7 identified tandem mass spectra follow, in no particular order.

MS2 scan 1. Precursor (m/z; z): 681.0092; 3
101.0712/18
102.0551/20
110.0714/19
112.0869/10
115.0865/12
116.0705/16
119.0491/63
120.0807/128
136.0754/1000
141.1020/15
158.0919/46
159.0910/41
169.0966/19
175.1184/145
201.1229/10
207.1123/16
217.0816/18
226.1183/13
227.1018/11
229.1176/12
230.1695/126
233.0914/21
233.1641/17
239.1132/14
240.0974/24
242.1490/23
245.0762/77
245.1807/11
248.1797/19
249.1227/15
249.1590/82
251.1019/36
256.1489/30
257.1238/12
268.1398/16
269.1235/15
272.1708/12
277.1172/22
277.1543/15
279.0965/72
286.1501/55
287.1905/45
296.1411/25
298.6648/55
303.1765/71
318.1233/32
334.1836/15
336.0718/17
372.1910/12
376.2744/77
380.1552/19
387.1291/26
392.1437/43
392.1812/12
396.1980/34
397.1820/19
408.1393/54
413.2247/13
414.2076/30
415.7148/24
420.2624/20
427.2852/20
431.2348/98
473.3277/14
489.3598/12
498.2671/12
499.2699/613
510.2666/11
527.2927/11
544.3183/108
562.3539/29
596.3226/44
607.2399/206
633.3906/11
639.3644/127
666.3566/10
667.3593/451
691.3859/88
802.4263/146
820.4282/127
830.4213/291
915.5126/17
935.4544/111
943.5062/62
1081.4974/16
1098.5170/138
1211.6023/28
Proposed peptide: [+229.1629]-GPDPAYIYDEFLQQR, 99%
Elemental formula: C91[13C]4H138N21[15N]O28
Observed mass: 2040.006 Da
Fragment assignments: 101.07 -> Q immonium, 102.06 -> E immonium, 112.09 -> R-NH3 immonium, 120.08 -> F immonium, 136.08 -> Y immonium, 141.10 -> PA-CO internal, 158.09 -> y1-NH3, 169.10 -> PA internal, 175.12 -> y1, 217.08 -> DE-CO internal, 230.17 -> tag ion, 242.15 -> LQ internal, 245.08 -> DE internal, 249.12 -> EF-CO internal, 249.16 -> YI-CO internal, 251.10 -> YD-CO internal, 257.12 -> QQ internal, 277.12 -> EF internal, 277.15 -> YI internal, 279.10 -> YD internal, 286.15 -> y2-NH3, 287.19 -> b1, 303.18 -> y2, 392.14 -> DEF internal, 392.18 -> IYD internal, 408.14 -> YDE internal, 413.22 -> y3-H2O, 414.21 -> y3-NH3, 431.23 -> y3, 499.27 -> b3, 527.29 -> y4-NH3, 544.32 -> y4, 596.32 -> b4, 639.36 -> a5, 667.36 -> b5, 691.39 -> y5, 802.43 -> a6, 820.43 -> y6, 830.42 -> b6, 915.51 -> a7, 935.45 -> y7, 943.51 -> b7, 1081.50 -> y8-NH3, 1098.52 -> y8, 1211.60 -> y9

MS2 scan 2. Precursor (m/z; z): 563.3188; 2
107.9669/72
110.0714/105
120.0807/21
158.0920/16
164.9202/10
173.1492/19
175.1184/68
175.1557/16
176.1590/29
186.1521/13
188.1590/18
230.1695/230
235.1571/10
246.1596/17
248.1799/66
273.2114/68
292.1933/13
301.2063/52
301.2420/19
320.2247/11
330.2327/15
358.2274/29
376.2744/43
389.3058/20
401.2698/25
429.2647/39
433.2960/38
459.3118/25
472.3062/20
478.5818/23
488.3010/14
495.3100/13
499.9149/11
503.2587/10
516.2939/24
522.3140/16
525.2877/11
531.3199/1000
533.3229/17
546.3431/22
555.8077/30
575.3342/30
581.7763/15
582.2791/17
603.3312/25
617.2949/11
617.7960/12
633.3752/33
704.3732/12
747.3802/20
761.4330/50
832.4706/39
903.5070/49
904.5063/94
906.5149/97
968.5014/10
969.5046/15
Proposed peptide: [+229.1629]-AGASSM[+15.9949]K[+229.1629], 90%
Elemental formula: C41[13C]8H86N10[15N]2O15S
Observed mass: 1124.623 Da
Fragment assignments: 230.17 -> tag ion, 273.21 -> a1, 301.21 -> b1, 330.23 -> a2, 358.23 -> b2, 376.27 -> y1, 401.27 -> a3, 429.26 -> b3, 459.31 -> y2-CH4SO, 488.30 -> a4, 516.29 -> b4, 531.32 -> precursor-CH4SO^2, 546.34 -> y3-CH4SO, 575.33 -> a5, 603.33 -> b5, 633.38 -> y4-CH4SO, 761.43 -> y6-CH4SO

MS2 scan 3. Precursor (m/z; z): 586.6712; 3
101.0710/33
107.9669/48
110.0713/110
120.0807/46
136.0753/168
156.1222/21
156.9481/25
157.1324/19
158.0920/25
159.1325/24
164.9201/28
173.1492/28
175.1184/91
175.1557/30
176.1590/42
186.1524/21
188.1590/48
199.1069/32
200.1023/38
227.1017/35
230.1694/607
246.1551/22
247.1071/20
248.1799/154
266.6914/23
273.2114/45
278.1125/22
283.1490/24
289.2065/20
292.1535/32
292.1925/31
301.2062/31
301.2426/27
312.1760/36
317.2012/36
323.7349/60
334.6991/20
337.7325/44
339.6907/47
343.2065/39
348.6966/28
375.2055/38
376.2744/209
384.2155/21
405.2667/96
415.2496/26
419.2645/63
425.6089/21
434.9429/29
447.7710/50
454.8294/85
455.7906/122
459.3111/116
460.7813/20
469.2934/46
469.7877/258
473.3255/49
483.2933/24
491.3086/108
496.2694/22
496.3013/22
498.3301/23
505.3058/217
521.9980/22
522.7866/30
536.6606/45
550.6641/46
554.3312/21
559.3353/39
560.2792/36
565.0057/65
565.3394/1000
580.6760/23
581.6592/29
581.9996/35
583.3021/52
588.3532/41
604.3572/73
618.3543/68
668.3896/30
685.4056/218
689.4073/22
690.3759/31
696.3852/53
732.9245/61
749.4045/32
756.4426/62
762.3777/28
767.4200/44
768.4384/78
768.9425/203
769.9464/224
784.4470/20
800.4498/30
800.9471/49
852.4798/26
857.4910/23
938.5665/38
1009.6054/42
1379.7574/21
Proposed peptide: [+229.1629]-SK[+229.1629]YTAPEM[+15.9949]K[+229.1629], 99%
Elemental formula: C70[13C]12H135N14[15N]3O22S
Observed mass: 1756.992 Da
Fragment assignments: 136.08 -> Y immonium, 230.17 -> tag ion, 289.21 -> a1, 317.20 -> b1, 337.73 -> b2^2, 343.21 -> y4-CH4SO^2, 375.21 -> y4^2, 376.27 -> y1, 419.26 -> b3^2, 459.31 -> y2-CH4SO, 460.78 -> b4-H2O^2, 469.79 -> b4^2, 496.30 -> b5-H2O^2, 505.31 -> b5^2, 565.34 -> precursor-CH4SO^3, 588.35 -> y3-CH4SO, 618.35 -> b7^2, 685.41 -> y4-CH4SO, 749.40 -> y4, 756.44 -> y5-CH4SO, 857.49 -> y6-CH4SO, 938.57 -> b4, 1009.61 -> b5

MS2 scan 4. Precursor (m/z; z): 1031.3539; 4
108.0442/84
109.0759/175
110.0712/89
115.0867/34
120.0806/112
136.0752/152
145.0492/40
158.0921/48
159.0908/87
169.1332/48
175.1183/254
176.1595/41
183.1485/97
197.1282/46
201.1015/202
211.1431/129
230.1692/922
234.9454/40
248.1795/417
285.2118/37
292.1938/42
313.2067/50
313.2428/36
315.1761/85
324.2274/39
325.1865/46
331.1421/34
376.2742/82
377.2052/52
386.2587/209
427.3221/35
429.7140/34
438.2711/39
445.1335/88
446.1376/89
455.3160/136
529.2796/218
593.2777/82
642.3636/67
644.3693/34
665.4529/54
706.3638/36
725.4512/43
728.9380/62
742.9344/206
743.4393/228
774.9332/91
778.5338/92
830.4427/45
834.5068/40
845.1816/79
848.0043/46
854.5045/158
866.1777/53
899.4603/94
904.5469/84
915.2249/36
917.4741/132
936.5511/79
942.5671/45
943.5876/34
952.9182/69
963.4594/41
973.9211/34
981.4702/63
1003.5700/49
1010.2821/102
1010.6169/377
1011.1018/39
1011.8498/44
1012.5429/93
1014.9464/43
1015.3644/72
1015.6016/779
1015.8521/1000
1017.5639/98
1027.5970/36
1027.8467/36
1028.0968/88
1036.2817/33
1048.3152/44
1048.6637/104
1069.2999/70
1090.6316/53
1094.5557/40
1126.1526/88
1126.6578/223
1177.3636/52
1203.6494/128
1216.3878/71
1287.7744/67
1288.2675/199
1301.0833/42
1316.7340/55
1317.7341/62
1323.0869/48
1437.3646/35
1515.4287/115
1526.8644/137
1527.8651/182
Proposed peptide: [+229.1629]-M[+15.9949]TDLTSSIPK[+229.1629]PLLPVGNK[+229.1629]PLIWYPLNLLER, 99%
Elemental formula: C184[13C]12H320N41[15N]3O49S
Observed mass: 4121.386 Da
Fragment assignments: 136.08 -> Y immonium, 158.09 -> y1-NH3, 159.09 -> W immonium, 175.12 -> y1, 230.17 -> tag ion, 377.21 -> b1, 529.28 -> b3-CH4SO, 593.28 -> b3, 642.36 -> b4-CH4SO, 644.37 -> y5, 706.36 -> b4, 774.93 -> b10^2, 830.44 -> b6-CH4SO, 854.50 -> y7, 866.18 -> b18^3, 917.47 -> b7-CH4SO, 936.55 -> b13^2, 942.57 -> y13^2, 963.46 -> b7-H2O, 973.92 -> b21^3, 981.47 -> b7, 1010.28 -> y22^3, 1017.56 -> y8, 1028.10 -> y15^2, 1094.56 -> b8, 1126.15 -> y17^2, 1126.66 -> y17^2 13C, 1177.36 -> y27^3, 1203.65 -> y9, 1287.77 -> y20^2, 1288.27 -> y20^2 13C, 1316.73 -> y10, 1317.73 -> y10 13C, 1526.86 -> y12, 1527.87 -> y12 13C

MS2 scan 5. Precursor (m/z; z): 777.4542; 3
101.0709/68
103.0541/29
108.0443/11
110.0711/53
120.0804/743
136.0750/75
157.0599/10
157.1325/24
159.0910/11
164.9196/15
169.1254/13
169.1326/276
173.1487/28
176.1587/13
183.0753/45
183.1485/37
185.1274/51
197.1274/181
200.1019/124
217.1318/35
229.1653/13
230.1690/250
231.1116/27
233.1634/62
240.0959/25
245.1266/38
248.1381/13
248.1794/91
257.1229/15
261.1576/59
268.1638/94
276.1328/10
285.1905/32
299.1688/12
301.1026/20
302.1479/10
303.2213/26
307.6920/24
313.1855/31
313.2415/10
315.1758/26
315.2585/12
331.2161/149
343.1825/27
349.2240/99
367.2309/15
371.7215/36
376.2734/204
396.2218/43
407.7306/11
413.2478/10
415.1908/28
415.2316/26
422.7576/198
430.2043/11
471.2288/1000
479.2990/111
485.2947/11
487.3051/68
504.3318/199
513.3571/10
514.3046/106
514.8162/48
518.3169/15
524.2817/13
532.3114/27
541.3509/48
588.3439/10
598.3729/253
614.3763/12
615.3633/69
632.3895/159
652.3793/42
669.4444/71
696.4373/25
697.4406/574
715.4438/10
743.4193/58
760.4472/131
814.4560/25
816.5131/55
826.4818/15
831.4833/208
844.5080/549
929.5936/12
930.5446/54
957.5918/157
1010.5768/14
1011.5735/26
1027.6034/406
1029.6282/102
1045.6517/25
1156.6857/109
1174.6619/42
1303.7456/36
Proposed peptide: [+229.1629]-TPLGVFLAQFPVAQQQK[+229.1629], 99%
Elemental formula: C104[13C]8H178N24[15N]2O27
Observed mass: 2329.341 Da
Fragment assignments: 101.07 -> Q immonium, 120.08 -> F immonium, 157.13 -> LA-CO internal, 169.13 -> PV-CO internal, 185.13 -> LA internal, 197.13 -> PV internal, 200.10 -> AQ internal, 217.13 -> FP-CO internal, 230.17 -> tag ion, 233.16 -> FL-CO internal, 245.13 -> FP internal, 248.14 -> QF-CO internal, 257.12 -> QQ internal, 261.16 -> FL internal, 268.16 -> PLG internal, 276.13 -> QF internal, 299.17 -> VAQ internal, 303.22 -> a1, 313.19 -> LAQ internal, 331.22 -> b1, 367.23 -> PLGV internal, 376.27 -> y1, 396.22 -> PVAQ internal, 407.73 -> y5-NH3^2, 415.23 -> FPVA internal, 487.31 -> y2-NH3, 504.33 -> y2, 513.36 -> a3, 514.30 -> y7^2, 524.28 -> PVAQQ internal, 541.35 -> b3, 598.37 -> b4, 614.38 -> y3-H2O, 615.36 -> y3-NH3, 632.39 -> y3, 669.44 -> a5, 697.44 -> b5, 743.42 -> y4-NH3, 760.45 -> y4, 814.46 -> y5-NH3, 816.51 -> a6, 831.48 -> y5, 844.51 -> b6, 929.59 -> a7, 930.54 -> y6, 957.59 -> b7, 1010.58 -> y7-NH3, 1027.60 -> y7, 1156.69 -> b9, 1174.66 -> y8, 1303.75 -> b10

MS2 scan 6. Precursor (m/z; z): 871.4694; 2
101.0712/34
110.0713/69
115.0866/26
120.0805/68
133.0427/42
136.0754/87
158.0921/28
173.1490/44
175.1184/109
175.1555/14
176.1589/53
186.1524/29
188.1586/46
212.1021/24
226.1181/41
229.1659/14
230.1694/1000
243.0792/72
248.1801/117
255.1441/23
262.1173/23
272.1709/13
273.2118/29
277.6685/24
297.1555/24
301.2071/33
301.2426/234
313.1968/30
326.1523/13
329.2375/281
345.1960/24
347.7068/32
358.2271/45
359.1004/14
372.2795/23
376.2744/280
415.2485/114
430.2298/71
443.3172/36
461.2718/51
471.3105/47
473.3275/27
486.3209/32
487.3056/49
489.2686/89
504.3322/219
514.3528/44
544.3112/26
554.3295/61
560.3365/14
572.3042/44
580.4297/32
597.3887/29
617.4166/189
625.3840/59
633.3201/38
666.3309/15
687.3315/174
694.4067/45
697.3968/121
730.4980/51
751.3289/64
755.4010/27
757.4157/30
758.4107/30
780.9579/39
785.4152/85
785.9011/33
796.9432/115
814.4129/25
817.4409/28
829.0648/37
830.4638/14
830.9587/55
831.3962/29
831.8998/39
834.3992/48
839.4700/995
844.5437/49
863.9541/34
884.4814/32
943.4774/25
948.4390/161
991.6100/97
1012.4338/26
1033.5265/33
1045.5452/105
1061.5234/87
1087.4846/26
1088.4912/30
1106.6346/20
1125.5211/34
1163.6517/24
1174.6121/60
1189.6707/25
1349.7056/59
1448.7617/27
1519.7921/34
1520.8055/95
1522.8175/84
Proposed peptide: [+229.1629]-VC[+57.0215]M[+15.9949]DFNIIQK[+229.1629], 99%
Elemental formula: C71[13C]8H130N16[15N]2O21S2
Observed mass: 1740.924 Da
Fragment assignments: 101.07 -> Q immonium, 120.08 -> F immonium, 133.04 -> C(cam) immonium, 230.17 -> tag ion, 301.24 -> a1, 329.24 -> b1, 376.27 -> y1, 461.27 -> a2, 486.32 -> y2-H2O, 487.31 -> y2-NH3, 489.27 -> b2, 504.33 -> y2, 572.30 -> b3-CH4SO, 617.42 -> y3, 687.33 -> b4-CH4SO, 730.50 -> y4, 751.33 -> b4, 834.40 -> b5-CH4SO, 839.47 -> precursor-CH4SO^2, 844.54 -> y5, 948.44 -> b6-CH4SO, 991.61 -> y6, 1012.43 -> b6, 1061.52 -> b7-CH4SO, 1106.63 -> y7, 1125.52 -> b7, 1174.61 -> b8-CH4SO, 1189.67 -> y8-CH4SO, 1349.71 -> y9-CH4SO

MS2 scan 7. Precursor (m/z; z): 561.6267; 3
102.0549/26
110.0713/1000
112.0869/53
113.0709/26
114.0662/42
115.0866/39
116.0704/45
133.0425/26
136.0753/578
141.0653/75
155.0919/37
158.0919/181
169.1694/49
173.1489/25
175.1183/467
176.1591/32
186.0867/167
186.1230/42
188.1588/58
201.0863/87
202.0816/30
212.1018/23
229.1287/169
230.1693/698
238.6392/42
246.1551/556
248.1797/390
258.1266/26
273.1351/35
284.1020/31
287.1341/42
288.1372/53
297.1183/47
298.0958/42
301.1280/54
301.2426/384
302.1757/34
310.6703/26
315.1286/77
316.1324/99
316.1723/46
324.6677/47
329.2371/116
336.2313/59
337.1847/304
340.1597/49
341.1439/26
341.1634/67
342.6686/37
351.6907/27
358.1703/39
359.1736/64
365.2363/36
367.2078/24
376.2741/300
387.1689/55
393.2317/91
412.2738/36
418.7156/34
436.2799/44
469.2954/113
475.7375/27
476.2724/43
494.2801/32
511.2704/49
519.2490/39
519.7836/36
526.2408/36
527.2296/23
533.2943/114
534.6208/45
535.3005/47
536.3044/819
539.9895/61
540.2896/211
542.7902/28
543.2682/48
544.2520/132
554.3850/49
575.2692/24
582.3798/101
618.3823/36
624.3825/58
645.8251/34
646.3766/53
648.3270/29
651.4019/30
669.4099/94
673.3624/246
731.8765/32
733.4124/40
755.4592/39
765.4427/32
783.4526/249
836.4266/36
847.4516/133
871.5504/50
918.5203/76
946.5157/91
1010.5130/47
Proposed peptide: [+229.1629]-VM[+15.9949]GLSNYHC[+57.0215]K[+229.1629], 99%
Elemental formula: C67[13C]8H121N17[15N]2O20S2
Observed mass: 1681.858 Da
Fragment assignments: 110.07 -> H immonium, 133.04 -> C(cam) immonium, 136.08 -> Y immonium, 230.17 -> tag ion, 301.24 -> a1, 329.24 -> b1, 337.18 -> y3^2, 376.27 -> y1, 412.27 -> b2-CH4SO, 418.72 -> y4^2, 469.30 -> b3-CH4SO, 475.74 -> y5^2, 476.27 -> b2, 519.25 -> y6^2, 533.29 -> b3, 536.30 -> y2, 582.38 -> b4-CH4SO, 618.38 -> a4, 646.38 -> b4, 669.41 -> b5-CH4SO, 673.36 -> y3, 733.41 -> b5, 783.45 -> b6-CH4SO, 836.43 -> y4, 847.45 -> b6, 946.52 -> b7-CH4SO, 1010.51 -> b7

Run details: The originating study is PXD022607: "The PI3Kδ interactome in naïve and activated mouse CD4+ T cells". In terms of species, the sample is from Mus musculus. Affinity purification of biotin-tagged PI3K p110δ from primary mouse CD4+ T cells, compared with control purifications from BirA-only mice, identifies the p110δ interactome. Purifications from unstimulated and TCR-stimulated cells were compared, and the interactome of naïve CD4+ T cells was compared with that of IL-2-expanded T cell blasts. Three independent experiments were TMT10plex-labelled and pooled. Experimental condition: material: CD4+ T cell blasts; extract: streptavidin affinity purification; mixed: p110δ-AviTag vs control pull-down, unstimulated vs TCR-stimulated. Digested with trypsin. The instrument in this experiment was Q Exactive Plus; ions were fragmented by HCD.